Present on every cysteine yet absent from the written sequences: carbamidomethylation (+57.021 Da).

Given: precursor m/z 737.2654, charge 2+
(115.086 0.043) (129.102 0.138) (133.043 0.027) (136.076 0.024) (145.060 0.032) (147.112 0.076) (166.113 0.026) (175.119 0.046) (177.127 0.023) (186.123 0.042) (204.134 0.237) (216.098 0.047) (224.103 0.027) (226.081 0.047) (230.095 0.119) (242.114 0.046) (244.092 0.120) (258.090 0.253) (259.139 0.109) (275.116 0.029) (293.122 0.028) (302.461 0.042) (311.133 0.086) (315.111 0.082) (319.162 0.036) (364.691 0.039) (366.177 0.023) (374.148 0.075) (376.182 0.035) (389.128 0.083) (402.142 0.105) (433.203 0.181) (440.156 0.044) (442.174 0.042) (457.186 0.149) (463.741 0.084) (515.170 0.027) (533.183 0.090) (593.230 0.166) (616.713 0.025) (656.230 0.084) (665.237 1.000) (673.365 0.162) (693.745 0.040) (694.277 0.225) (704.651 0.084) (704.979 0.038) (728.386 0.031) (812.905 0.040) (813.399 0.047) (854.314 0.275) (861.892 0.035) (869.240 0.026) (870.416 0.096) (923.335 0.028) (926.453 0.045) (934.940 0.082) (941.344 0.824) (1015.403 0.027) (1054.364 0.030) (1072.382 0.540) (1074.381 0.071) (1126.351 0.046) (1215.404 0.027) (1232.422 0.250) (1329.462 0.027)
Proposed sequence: SGPCMSCTCGGDGK 99%
Modifications: only the fixed ones; Chemical formula: C53H88N18O23S4; Calculated mass: 1472.5153 Da; Precursor mass error: +0.7 ppm; Explained intensity: 73%; Stretches of unproven order: none
Interpreted peaks: 129.102 is y1-H2O; 133.043 is Imm-C(cam); 145.060 is b2; 147.112 is y1; 186.123 is y2-H2O; 204.134 is y2; 224.103 is b3-H2O; 230.095 is internal PC-CO; 242.114 is b3; 258.090 is internal PC; 315.111 is internal GPC; 319.162 is y3; 374.148 is a4; 376.182 is y4; 389.128 is internal PCM; 402.142 is b4; 433.203 is y5; 515.170 is b5-H2O; 533.183 is b5; 593.230 is y6; 616.713 is y11^2+; 656.230 is y12-H2O^2+; 665.237 is y12^2+; 693.745 is y13^2+; 694.277 is y7; 854.314 is y8; 923.335 is y9-H2O; 941.344 is y9; 1054.364 is y10-H2O; 1072.382 is y10; 1232.422 is y11; 1329.462 is y12

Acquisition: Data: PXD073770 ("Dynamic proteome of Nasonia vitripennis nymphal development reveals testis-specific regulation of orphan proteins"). Organism: Nasonia vitripennis. Digestion protease: trypsin. Analysis was carried out on Q Exactive HF.